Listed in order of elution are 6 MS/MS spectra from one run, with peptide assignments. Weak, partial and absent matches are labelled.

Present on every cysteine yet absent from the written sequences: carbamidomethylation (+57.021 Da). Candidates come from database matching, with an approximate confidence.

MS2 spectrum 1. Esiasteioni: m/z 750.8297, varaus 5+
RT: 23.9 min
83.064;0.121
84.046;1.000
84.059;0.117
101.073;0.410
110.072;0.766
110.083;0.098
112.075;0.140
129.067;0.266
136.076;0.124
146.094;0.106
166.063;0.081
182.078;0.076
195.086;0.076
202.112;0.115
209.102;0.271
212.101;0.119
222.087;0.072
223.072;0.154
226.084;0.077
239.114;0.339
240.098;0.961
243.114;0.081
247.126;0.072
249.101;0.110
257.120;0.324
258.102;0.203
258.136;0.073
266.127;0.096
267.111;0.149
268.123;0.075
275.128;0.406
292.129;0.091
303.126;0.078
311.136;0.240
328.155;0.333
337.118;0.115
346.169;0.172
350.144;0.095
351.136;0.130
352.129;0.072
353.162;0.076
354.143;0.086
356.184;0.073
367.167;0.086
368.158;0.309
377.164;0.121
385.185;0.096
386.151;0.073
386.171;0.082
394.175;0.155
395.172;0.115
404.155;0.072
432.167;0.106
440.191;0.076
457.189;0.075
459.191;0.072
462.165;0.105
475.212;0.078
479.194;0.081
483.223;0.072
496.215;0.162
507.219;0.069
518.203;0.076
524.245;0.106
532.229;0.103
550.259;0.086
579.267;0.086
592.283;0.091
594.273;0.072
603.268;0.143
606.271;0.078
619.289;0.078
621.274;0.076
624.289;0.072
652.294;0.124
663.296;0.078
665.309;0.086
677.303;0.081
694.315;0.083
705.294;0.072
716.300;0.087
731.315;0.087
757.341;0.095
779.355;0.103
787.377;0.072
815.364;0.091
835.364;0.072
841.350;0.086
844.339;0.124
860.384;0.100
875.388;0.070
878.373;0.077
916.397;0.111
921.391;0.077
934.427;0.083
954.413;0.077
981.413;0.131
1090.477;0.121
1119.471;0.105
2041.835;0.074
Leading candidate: no peptide assigned

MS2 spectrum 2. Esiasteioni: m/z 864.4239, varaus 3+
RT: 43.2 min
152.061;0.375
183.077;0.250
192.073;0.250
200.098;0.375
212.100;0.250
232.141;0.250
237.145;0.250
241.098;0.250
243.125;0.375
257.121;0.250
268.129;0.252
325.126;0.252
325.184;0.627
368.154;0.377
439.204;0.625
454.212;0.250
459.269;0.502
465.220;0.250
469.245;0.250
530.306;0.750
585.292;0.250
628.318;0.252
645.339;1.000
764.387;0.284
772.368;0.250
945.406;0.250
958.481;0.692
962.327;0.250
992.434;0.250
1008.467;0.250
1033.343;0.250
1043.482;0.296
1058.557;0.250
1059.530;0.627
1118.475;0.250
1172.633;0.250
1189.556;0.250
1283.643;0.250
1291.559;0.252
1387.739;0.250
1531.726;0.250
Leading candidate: NPISGSAFNSATGSQLTNQAN[Deamidated]AVQGR (0.85)
Labelled peaks:
- b2, 212.100
- y2, 232.141
- b3, 325.184
- y4, 459.269
- b5, 469.245
- y5, 530.306
- y6, 645.339
- y15-H2O++, 764.387
- y9, 958.481
- y10, 1059.530
- y12-NH3, 1283.643

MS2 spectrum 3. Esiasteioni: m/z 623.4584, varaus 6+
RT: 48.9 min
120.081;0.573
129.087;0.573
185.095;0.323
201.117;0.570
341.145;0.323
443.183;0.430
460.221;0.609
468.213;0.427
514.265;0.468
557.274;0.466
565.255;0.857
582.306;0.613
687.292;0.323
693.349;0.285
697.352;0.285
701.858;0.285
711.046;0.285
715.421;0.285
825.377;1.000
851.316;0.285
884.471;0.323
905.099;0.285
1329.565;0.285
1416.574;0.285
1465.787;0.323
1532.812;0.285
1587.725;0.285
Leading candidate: NAQEIVTQAQSLNNQQNNQN[Deamidated]APQDFNPYTSSDR (0.10); NAQEIVTQAQSLNNQQNNQNAPQDFNPYTSSDR picked at isotope +1 (0.05); NAQEIVTQAQSLN[Deamidated]NQQNNQNAPQDFNPYTSSDR (0.05); NAQEIVTQAQSLNN[Deamidated]QQNNQNAPQDFNPYTSSDR (0.05)
Deamidation and a 13C precursor both add about 1 Da.
Labelled peaks (top candidate):
- imm(F), 120.081
- int. PQD, 341.145
- b4, 443.183
- y5, 565.255
- y7, 825.377
- y11, 1329.565

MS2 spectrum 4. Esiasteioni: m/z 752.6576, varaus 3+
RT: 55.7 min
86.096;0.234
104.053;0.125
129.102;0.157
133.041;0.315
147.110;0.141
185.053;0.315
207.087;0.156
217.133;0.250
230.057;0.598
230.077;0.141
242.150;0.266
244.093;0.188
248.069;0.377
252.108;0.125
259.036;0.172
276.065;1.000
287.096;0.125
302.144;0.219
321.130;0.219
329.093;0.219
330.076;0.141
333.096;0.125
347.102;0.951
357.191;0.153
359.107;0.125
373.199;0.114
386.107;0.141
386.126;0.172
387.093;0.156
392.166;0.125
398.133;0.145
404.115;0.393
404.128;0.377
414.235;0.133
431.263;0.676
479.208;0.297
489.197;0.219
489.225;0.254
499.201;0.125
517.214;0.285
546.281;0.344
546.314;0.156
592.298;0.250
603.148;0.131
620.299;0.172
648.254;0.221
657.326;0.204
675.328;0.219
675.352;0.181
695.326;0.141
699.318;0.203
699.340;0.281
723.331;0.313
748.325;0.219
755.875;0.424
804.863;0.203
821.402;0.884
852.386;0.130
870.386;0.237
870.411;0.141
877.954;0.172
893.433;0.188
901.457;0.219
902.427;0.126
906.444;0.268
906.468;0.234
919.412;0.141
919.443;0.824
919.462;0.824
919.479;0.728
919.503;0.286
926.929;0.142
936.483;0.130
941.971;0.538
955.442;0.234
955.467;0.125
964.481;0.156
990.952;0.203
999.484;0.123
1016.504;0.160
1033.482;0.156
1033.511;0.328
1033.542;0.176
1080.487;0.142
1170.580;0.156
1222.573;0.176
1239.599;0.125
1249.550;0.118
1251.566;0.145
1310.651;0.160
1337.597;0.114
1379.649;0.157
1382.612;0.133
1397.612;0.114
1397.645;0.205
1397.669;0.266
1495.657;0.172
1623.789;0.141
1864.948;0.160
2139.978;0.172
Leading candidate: CDAGIMISAS[Phospho]HNPFEDNGIK (0.85); CDAGIMIS[Phospho]ASHNPFEDNGIK (0.10)
These differ only in where the modification sits.
Labelled peaks (top candidate):
- imm(L/I), 86.096
- imm(M), 104.053
- y1-H2O, 129.102
- a1, 133.041
- y1, 147.110
- int. DN, 230.077
- int. AGI, 242.150
- int. DAG, 244.093
- a2, 248.069
- b2, 276.065
- b3-H2O, 329.093
- b3, 347.102
- b4-H2O, 386.107
- b4, 404.128
- y4-NH3, 414.235
- y4, 431.263
- int. PFED, 489.197
- b5-H2O, 499.201
- b5, 517.214
- y5, 546.281
- y11-H3PO4++, 620.299
- b6, 648.254
- y6-H2O, 657.326
- y6, 675.328
- y13-H3PO4++, 699.318
- y13++, 748.325
- y14-H3PO4++, 755.875
- y14++, 804.863
- y15-H3PO4++, 821.402
- y15++, 870.386
- y8-H2O, 901.457
- y8-NH3, 902.427
- y17-H3PO4++, 906.444
- b9, 919.412
- y8, 919.443
- y16++, 926.929
- y18-H3PO4++, 941.971
- y17++, 955.442
- y18++, 990.952
- y19-H3PO4++, 999.484
- y9, 1033.482
- y10, 1170.580
- y11-H3PO4, 1239.599
- y13-H3PO4, 1397.645
- y13, 1495.657

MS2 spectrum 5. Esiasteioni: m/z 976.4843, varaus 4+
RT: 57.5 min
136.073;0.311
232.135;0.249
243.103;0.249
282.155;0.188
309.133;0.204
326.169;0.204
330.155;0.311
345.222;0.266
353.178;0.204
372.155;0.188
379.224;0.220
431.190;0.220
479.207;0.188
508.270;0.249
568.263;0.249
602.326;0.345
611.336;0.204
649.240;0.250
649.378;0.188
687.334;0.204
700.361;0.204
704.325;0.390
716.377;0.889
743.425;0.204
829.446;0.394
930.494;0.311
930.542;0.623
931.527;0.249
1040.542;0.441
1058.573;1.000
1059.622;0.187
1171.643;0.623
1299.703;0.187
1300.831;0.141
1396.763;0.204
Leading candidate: KNNPYSPQGIETNYYLNQNSYNQIQTINQELGR picked at isotope +1 (0.45); KNNPYSPQGIETN[Deamidated]YYLNQNSYNQIQTINQELGR (0.10); KNNPYSPQGIETNYYLN[Deamidated]QNSYNQIQTINQELGR (0.10); KNNPYSPQGIETNYYLNQN[Deamidated]SYNQIQTINQELGR (0.10)
Deamidation and a 13C precursor both add about 1 Da.
Labelled peaks (top candidate):
- imm(Y), 136.073
- y3, 345.222
- y5, 602.326
- b6, 704.325
- y6, 716.377
- y7, 829.446
- y8, 930.494
- y9-H2O, 1040.542
- y9, 1058.573
- y10, 1171.643
- y11, 1299.703

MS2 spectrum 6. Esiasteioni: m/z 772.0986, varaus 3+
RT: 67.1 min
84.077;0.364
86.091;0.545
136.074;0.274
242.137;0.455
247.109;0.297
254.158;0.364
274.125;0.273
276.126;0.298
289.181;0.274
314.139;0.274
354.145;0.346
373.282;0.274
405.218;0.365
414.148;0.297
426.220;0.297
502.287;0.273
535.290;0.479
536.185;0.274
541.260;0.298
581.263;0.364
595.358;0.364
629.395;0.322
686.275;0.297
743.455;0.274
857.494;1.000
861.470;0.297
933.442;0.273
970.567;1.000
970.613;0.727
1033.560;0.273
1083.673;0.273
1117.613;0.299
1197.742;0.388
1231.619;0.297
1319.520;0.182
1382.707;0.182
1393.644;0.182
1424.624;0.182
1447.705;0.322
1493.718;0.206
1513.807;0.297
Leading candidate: SAIQYLQGQQNILNNAANLLK (0.90)
Labelled peaks:
- imm(Y), 136.074
- y3, 373.282
- int. IQY, 405.218
- y6, 629.395
- y7, 743.455
- y8, 857.494
- b8, 861.470
- y9, 970.567
- y10, 1083.673
- b11, 1231.619

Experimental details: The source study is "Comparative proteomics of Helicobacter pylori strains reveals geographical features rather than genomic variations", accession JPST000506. Enzyme used for proteolysis: trypsin.